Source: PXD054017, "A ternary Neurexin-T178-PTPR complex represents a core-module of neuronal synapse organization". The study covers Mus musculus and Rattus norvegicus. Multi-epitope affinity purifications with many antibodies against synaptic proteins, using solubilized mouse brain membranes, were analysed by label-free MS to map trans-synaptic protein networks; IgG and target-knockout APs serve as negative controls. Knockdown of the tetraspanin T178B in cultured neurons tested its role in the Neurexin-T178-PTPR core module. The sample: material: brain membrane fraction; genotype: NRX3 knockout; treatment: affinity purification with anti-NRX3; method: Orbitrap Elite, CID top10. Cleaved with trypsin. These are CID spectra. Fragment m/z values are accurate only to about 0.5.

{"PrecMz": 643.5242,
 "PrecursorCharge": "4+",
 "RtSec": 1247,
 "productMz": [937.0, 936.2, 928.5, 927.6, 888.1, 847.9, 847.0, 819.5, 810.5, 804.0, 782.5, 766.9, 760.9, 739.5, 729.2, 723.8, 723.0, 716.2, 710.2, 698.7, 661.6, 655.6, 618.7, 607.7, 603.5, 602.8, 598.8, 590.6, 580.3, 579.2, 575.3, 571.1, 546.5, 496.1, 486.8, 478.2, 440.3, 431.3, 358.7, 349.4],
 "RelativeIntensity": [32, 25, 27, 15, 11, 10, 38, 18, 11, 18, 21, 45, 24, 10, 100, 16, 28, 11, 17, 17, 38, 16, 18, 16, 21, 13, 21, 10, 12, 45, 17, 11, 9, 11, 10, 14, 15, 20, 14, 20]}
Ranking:
1. GSELGKQPHC(cam)C(cam)HGDEYHTESSR - 99%
Modifications: carbamidomethylation on C10 and carbamidomethylation on C11; Formula: C103H155N35O39S2; Error: +0.5 ppm; Matched intensity: 50%; Cleavages seen: 12 of 21; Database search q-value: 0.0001; Protein: RIMS-binding protein 2 (Rimbp2, Q80U40); Position in protein: 744-765; Neutral mass: 2570.068 Da; Residues the ladder does not order: G1-E3, K6-Q7, C11-D14, E19-R22
Interpreted peaks:
358.7	y6 2+
440.3	y7 2+ or y11 3+
478.2	y4
579.2	y5
580.3	y5 13C
710.2	y17 3+
716.2	y6
729.2	y18 3+
739.5	y12 2+
766.9	y19 3+
782.5	b14 2+
819.5	y13 2+
847.0	b15 2+
888.1	y14 2+
928.5	b16 2+
936.2	y15 2+